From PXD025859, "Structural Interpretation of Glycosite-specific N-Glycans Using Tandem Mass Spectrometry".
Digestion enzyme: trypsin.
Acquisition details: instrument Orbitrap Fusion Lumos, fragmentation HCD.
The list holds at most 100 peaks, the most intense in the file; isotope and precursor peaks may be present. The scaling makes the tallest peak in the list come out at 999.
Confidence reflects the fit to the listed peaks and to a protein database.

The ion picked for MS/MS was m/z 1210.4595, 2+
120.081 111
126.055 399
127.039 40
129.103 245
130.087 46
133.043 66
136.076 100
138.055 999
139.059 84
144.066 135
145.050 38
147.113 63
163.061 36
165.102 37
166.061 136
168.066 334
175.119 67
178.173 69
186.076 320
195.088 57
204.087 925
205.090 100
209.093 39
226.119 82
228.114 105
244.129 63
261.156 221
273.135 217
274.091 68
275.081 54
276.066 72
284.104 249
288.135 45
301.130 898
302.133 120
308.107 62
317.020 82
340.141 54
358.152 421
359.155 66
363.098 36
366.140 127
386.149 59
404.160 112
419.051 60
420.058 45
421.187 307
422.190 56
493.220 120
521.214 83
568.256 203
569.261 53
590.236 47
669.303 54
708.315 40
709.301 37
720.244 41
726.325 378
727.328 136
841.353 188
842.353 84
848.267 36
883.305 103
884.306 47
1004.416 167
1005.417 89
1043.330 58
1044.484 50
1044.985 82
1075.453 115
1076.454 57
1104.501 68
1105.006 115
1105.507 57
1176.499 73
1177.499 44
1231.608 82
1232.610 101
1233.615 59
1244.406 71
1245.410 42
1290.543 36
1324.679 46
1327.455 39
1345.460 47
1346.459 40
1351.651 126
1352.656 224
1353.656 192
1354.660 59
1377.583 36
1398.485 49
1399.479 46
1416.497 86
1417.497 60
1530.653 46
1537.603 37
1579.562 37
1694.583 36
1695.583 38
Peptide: YHGYSC[Carbamidomethyl]DC[Carbamidomethyl]SNTAYDGTFC[Carbamidomethyl]NK 0.99
Modified residues: carbamidomethylation on C6, carbamidomethylation on C8 and carbamidomethylation on C18; Molecular formula: C100H138N28O37S3; Monoisotopic mass: 2418.8940 Da; Explained intensity: 51%; Bonds covered: 16 of 19; Residues the ladder does not order: Y1-H2, S5-D7
Peak identities: 120.081 is imm F, 129.103 is y1-H2O, 130.087 is y1-NH3, 133.043 is imm C(cam), 136.076 is imm Y, 147.113 is y1, 195.088 is int(HG), 244.129 is y2-NH3, 261.156 is y2, 273.135 is a2, 275.081 is int(C[Carbamidomethyl]N), 276.066 is int(C[Carbamidomethyl]D), 301.130 is b2, 302.133 is b2 13C, 308.107 is int(FC[Carbamidomethyl]), 340.141 is b3-H2O, 358.152 is b3, 359.155 is b3 13C, 363.098 is int(SC[Carbamidomethyl]D), 404.160 is y3-NH3, 421.187 is y3, 422.190 is y3 13C, 493.220 is a4, 521.214 is b4, 568.256 is y4, 569.261 is y4 13C, 590.236 is b5-H2O, 669.303 is y5, 708.315 is y6-H2O, 709.301 is y6-NH3, 726.325 is y6, 727.328 is y6 13C, 841.353 is y7, 842.353 is y7 13C, 883.305 is b7, 884.306 is b7 13C, 1004.416 is y8, 1005.417 is y8 13C, 1043.330 is b8, 1075.453 is y9, 1076.454 is y9 13C, 1176.499 is y10, 1177.499 is y10 13C, 1244.406 is b10, 1245.410 is b10 13C, 1290.543 is y11, 1327.455 is b11-H2O, 1345.460 is b11, 1346.459 is b11 13C, 1377.583 is y12, 1398.485 is b12-H2O, 1399.479 is b12-H2O 13C, 1416.497 is b12, 1417.497 is b12 13C, 1537.603 is y13, 1579.562 is b13, 1694.583 is b14, 1695.583 is b14 13C